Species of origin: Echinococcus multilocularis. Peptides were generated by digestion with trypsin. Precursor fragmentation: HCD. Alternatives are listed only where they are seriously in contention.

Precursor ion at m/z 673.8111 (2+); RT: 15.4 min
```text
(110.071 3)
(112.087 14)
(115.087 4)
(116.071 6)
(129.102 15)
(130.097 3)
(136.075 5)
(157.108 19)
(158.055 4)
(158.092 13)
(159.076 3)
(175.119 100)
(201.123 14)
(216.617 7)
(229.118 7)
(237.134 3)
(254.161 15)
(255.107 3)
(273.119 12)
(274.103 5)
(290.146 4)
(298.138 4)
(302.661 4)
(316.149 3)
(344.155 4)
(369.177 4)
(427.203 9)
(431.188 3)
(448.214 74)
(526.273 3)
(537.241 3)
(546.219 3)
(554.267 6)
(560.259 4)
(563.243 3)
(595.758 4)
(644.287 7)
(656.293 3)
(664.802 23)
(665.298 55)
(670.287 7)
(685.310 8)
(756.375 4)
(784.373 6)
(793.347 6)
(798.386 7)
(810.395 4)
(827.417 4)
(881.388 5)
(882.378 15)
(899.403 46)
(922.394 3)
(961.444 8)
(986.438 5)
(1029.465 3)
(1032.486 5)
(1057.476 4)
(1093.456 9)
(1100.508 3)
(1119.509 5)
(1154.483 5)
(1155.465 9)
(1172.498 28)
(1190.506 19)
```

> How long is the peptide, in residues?
A total of 12 residues.

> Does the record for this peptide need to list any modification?
Yes. Present: deamidation on N8.

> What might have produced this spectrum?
{"RPGNEMVN(+0.98)SADR": "99%"}

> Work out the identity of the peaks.
y1 at 175.119 | y4 at 448.214 | precursor-NH3++ at 665.298 | b8 at 899.403 | b11 at 1172.498 | precursor-H2O++ at 664.802 | y1-H2O at 157.108 | y11 at 1190.506 | b8-NH3 at 882.378 | b2 at 254.161 | immonium R-NH3 at 112.087 | y1-NH3 at 158.092 | y2-NH3 at 273.119 | y10 at 1093.456 | b11-NH3 at 1155.465 | b6 at 685.310 | b5 at 554.267 | b7 at 784.373 | y7 at 793.347 | b9 at 986.438 | internal N(+0.98)SA at 274.103 | b8-H2O at 881.388 | b11-H2O at 1154.483 | y3-NH3 at 344.155 | y11++ at 595.758 | b10 at 1057.476 | a7 at 756.375 | y2 at 290.146 | a5 at 526.273 | internal SA at 159.076 | y4-NH3 at 431.188 | y8 at 922.394 | b5-NH3 at 537.241 | y5 at 563.243 | y5-NH3 at 546.219 | b2-NH3 at 237.134

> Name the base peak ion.
You are looking at y1 at m/z 175.119, which corresponds to the last residue (R), charge 1+.